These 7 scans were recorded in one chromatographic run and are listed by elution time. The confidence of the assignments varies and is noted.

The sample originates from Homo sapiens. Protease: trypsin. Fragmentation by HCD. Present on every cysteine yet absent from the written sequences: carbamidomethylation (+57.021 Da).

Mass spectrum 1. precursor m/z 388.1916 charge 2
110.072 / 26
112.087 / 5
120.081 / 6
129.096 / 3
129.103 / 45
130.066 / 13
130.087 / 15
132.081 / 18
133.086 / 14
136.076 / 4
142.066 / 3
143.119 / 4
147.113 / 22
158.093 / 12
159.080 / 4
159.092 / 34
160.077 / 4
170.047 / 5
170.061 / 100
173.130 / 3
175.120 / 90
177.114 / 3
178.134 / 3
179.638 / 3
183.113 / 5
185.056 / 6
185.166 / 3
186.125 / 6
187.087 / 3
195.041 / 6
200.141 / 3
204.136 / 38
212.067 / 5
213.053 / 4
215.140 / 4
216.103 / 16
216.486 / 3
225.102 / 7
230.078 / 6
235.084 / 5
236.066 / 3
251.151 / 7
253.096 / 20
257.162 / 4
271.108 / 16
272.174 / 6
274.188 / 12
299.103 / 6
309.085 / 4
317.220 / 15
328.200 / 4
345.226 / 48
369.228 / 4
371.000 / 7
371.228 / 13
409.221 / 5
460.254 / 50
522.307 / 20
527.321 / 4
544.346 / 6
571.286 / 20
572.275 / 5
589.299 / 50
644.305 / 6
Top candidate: WEDAVR (confidence 0.99)
Modified residues: none | Intensity explained: 37% | Neutral mass: 774.369 Da
Identified fragments:
m/z 112.087: imm R-NH3
m/z 158.093: y1-NH3
m/z 159.092: imm W
m/z 175.120: y1
m/z 257.162: y2-NH3
m/z 274.188: y2
m/z 328.200: y3-NH3
m/z 345.226: y3
m/z 460.254: y4
m/z 571.286: y5-H2O
m/z 572.275: y5-NH3
m/z 589.299: y5

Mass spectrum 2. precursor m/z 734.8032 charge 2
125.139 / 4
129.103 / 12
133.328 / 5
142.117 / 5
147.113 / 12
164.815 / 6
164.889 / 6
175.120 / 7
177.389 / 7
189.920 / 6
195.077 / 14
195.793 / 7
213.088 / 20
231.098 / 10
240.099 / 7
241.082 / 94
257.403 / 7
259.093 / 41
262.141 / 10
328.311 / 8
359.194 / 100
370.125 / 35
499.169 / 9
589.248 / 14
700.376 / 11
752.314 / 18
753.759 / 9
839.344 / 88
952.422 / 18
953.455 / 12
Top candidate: EEEQ[Deamidated]LSYDDPDK (confidence 0.99)
Modified residues: deamidation on Q4 | Intensity explained: 80% | Neutral mass: 1467.592 Da
Identified fragments:
m/z 129.103: y1-H2O
m/z 147.113: y1
m/z 213.088: internal-DP
m/z 231.098: a2
m/z 241.082: b2-H2O
m/z 259.093: b2
m/z 262.141: y2
m/z 359.194: y3
m/z 370.125: b3-H2O
m/z 499.169: b4-H2O
m/z 589.248: y5
m/z 752.314: y6
m/z 839.344: y7
m/z 952.422: y8

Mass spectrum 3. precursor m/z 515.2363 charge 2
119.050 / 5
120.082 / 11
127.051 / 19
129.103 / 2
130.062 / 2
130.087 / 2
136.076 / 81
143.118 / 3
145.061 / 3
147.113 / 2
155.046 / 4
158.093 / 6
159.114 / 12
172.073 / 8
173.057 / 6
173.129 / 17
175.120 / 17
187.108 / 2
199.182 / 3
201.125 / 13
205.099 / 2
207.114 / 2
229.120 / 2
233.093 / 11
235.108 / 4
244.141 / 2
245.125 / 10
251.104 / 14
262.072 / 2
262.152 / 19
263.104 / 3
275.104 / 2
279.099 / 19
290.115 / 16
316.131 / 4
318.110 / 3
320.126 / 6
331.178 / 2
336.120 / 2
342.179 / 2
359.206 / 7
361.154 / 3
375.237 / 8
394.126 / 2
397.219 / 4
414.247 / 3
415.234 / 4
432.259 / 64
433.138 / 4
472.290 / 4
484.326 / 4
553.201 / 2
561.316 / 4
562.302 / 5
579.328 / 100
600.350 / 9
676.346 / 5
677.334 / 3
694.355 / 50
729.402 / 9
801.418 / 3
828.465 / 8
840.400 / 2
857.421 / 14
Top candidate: GN[Deamidated]YDFGISR (confidence 0.99)
Modified residues: deamidation on N2 | Intensity explained: 72% | Neutral mass: 1028.458 Da
Identified fragments:
m/z 120.082: imm F
m/z 136.076: imm Y
m/z 145.061: a2
m/z 155.046: b2-H2O
m/z 158.093: y1-NH3
m/z 173.057: b2
m/z 175.120: y1
m/z 205.099: internal-FG
m/z 235.108: internal-DF-CO
m/z 244.141: y2-H2O
m/z 245.125: y2-NH3
m/z 251.104: internal-N[Deamidated]Y-CO
m/z 262.152: y2
m/z 263.104: internal-DF
m/z 279.099: internal-N[Deamidated]Y
m/z 318.110: b3-H2O
m/z 320.126: internal-DFG
m/z 336.120: b3
m/z 375.237: y3
m/z 394.126: internal-N[Deamidated]YD
m/z 414.247: y4-H2O
m/z 415.234: y4-NH3
m/z 432.259: y4
m/z 433.138: b4-H2O
m/z 561.316: y5-H2O
m/z 562.302: y5-NH3
m/z 579.328: y5
m/z 676.346: y6-H2O
m/z 677.334: y6-NH3
m/z 694.355: y6
m/z 840.400: y7-NH3
m/z 857.421: y7
Probable co-eluting peptide: SLVEQLPSR/2 at m/z 514.79, with b2 201.125, y3 359.206, y4 472.290, y5 600.350, y7 828.465

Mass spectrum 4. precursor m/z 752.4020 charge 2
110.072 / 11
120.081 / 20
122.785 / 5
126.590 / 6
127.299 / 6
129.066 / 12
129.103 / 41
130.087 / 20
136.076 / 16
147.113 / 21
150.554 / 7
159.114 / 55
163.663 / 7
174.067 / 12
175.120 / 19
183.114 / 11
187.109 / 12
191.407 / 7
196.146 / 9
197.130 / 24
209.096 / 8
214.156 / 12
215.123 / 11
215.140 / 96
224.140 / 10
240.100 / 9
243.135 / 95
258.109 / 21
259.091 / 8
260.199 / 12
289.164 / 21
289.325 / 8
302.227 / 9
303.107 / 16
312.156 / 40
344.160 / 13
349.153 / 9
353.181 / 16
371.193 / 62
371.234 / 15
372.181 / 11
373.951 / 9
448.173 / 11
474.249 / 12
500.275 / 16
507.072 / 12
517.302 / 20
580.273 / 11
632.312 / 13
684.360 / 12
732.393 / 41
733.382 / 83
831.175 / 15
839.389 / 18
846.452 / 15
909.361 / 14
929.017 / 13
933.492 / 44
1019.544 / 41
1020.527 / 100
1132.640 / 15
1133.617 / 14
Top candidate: IEQISSITN[Deamidated]QELK (confidence 0.95)
Modified residues: deamidation on N9 | Intensity explained: 52% | Neutral mass: 1502.789 Da
Identified fragments:
m/z 129.103: y1-H2O
m/z 130.087: y1-NH3
m/z 147.113: y1
m/z 215.140: a2
m/z 240.100: internal-EQ-H2O
m/z 243.135: b2
m/z 258.109: internal-EQ
m/z 260.199: y2
m/z 353.181: b3-H2O
m/z 371.193: b3
m/z 371.234: y3-H2O
m/z 500.275: y4-NH3
m/z 517.302: y4
m/z 733.382: y6
m/z 846.452: y7
m/z 933.492: y8
m/z 1020.527: y9
m/z 1133.617: y10

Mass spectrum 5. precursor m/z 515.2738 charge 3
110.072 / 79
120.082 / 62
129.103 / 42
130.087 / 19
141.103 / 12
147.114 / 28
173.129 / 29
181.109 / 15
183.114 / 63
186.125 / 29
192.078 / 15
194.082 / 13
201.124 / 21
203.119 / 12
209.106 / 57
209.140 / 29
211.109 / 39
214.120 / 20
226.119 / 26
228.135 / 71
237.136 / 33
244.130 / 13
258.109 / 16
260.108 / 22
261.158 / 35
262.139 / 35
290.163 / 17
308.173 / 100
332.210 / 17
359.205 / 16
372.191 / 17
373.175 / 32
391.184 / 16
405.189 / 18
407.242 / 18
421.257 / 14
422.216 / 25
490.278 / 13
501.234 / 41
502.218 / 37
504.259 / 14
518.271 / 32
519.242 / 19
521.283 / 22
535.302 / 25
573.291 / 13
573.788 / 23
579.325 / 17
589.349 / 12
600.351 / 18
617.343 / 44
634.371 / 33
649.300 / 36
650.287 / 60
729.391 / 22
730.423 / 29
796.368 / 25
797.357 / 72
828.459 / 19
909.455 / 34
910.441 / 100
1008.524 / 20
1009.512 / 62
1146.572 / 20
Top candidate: LNVAHVLFMQEN[Deamidated]K (confidence 0.70); or LNVAHVLFMQ[Deamidated]ENK (confidence 0.30)
The peaks do not settle the modification site.
Neutral mass: 1542.800 Da
Identified fragments under the best match:
m/z 110.072: imm H
m/z 120.082: imm F
m/z 129.103: y1-H2O
m/z 130.087: y1-NH3
m/z 147.114: y1
m/z 181.109: internal-AH-CO
m/z 186.125: internal-NV-CO
m/z 209.106: internal-AH
m/z 209.140: internal-HV-CO
m/z 211.109: b2-NH3
m/z 214.120: internal-NV
m/z 228.135: b2
m/z 237.136: internal-HV
m/z 244.130: y2-H2O
m/z 258.109: internal-QE
m/z 260.108: internal-MQ
m/z 262.139: y2
m/z 308.173: internal-VAH
m/z 373.175: y3-H2O
m/z 391.184: y3
m/z 407.242: internal-VAHV
m/z 421.257: internal-AHVL
m/z 422.216: internal-NVAH
m/z 501.234: y4-H2O
m/z 502.218: y4-NH3
m/z 518.271: b5-NH3
m/z 519.242: y4
m/z 535.302: b5
m/z 573.788: y9²⁺
m/z 617.343: b6-NH3
m/z 634.371: b6
m/z 650.287: y5
m/z 730.423: b7-NH3
m/z 797.357: y6
m/z 910.441: y7
m/z 1009.512: y8
m/z 1146.572: y9

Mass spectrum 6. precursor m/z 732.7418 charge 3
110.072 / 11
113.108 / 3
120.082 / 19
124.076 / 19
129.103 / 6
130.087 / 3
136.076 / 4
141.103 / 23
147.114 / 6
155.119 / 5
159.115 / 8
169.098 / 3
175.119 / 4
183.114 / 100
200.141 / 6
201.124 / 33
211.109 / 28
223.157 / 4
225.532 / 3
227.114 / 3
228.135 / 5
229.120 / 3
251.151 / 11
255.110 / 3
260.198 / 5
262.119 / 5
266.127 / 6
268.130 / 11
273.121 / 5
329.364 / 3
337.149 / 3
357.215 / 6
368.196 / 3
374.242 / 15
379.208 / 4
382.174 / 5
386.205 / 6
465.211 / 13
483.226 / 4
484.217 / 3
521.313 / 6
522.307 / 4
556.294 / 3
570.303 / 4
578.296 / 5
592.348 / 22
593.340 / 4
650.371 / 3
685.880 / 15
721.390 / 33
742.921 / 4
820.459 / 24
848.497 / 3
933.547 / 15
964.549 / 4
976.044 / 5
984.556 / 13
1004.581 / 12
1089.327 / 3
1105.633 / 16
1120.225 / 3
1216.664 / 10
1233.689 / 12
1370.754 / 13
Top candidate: [Acetyl]-SVGNTLVLHQTALVEAFNLK (confidence 0.99)
Modified residues: acetylation on the N-terminus | Intensity explained: 63% | Neutral mass: 2195.204 Da
Identified fragments:
m/z 110.072: imm H
m/z 120.082: imm F
m/z 129.103: y1-H2O
m/z 130.087: y1-NH3
m/z 147.114: y1
m/z 200.141: internal-NL-CO
m/z 201.124: a2
m/z 211.109: b2-H2O
m/z 223.157: internal-LH-CO
m/z 228.135: internal-NL
m/z 229.120: b2
m/z 251.151: internal-LH
m/z 255.110: internal-GNT-H2O
m/z 260.198: y2
m/z 262.119: internal-FN
m/z 266.127: internal-HQ
m/z 268.130: b3-H2O
m/z 273.121: internal-GNT
m/z 357.215: y3-NH3
m/z 374.242: y3
m/z 382.174: b4-H2O
m/z 386.205: internal-GNTL
m/z 483.226: b5-H2O
m/z 521.313: y4
m/z 592.348: y5
m/z 685.880: y12²⁺
m/z 721.390: y6
m/z 820.459: y7
m/z 848.497: y15²⁺
m/z 933.547: y8
m/z 976.044: y18-NH3²⁺
m/z 984.556: y18²⁺
m/z 1004.581: y9
m/z 1105.633: y10
m/z 1216.664: y11-NH3
m/z 1233.689: y11
m/z 1370.754: y12

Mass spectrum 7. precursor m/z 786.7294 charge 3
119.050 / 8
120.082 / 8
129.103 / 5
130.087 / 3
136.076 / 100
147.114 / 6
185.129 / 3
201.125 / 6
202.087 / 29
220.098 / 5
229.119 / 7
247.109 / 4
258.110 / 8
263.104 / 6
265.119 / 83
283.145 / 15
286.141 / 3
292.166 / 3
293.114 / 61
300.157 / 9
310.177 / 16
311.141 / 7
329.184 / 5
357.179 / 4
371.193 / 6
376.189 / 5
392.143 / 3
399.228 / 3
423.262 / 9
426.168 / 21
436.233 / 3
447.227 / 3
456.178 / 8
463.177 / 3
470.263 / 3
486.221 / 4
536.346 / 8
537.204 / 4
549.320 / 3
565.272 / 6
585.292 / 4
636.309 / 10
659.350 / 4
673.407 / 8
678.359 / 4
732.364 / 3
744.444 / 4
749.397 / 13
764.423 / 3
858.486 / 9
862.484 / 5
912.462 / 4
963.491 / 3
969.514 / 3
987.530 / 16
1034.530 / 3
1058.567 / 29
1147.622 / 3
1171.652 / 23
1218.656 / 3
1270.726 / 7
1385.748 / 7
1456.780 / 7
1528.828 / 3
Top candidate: YEYFDLAADVLAENAHLIYK (confidence 0.99)
Modified residues: none | Intensity explained: 79% | Neutral mass: 2357.166 Da
Identified fragments:
m/z 120.082: imm F
m/z 129.103: y1-H2O
m/z 130.087: y1-NH3
m/z 136.076: imm Y
m/z 147.114: y1
m/z 185.129: internal-LA
m/z 201.125: internal-DL-CO
m/z 229.119: internal-DL
m/z 258.110: internal-AAD
m/z 263.104: internal-FD
m/z 265.119: a2
m/z 283.145: internal-YF-CO
m/z 286.141: internal-ADV
m/z 292.166: y2-H2O
m/z 293.114: b2
m/z 300.157: internal-DLA
m/z 310.177: y2
m/z 311.141: internal-YF
m/z 357.179: internal-AADV
m/z 371.193: internal-DLAA
m/z 376.189: internal-FDL
m/z 399.228: internal-ADVL
m/z 423.262: y3
m/z 426.168: internal-YFD
m/z 436.233: internal-NAHL
m/z 447.227: internal-FDLA
m/z 456.178: b3
m/z 536.346: y4
m/z 673.407: y5
m/z 744.444: y6
m/z 858.486: y7
m/z 969.514: y8-H2O
m/z 987.530: y8
m/z 1058.567: y9
m/z 1171.652: y10
m/z 1270.726: y11
m/z 1385.748: y12
m/z 1456.780: y13